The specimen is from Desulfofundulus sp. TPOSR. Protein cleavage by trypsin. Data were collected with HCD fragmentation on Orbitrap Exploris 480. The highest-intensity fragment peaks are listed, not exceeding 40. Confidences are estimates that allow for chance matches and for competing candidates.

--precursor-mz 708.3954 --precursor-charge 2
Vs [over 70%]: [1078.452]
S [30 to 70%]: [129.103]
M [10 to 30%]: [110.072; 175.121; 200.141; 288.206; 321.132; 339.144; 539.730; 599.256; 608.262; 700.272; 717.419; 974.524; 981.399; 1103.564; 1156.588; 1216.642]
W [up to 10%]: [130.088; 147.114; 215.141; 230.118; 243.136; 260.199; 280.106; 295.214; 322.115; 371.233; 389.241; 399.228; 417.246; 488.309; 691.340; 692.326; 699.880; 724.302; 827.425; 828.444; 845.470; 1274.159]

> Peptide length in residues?
13 amino acid residues.

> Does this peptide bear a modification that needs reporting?
No, none to report.

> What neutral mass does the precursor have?
1414.776 Da. Working: subtract the proton mass 1.00728 from the m/z, then multiply by 2.

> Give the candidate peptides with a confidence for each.
AKLEEQGATVEIK 99%

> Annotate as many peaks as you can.
mz,ion
129.103,y1-H2O
130.088,y1-NH3
147.114,y1
200.141,b2
260.199,y2
295.214,b3-H2O
371.233,y3-H2O
389.241,y3
488.309,y4
699.880,parent-NH3²⁺
717.419,y7
827.425,b8
828.444,y8-NH3
845.470,y8
974.524,y9
1103.564,y10
1156.588,b11
1216.642,y11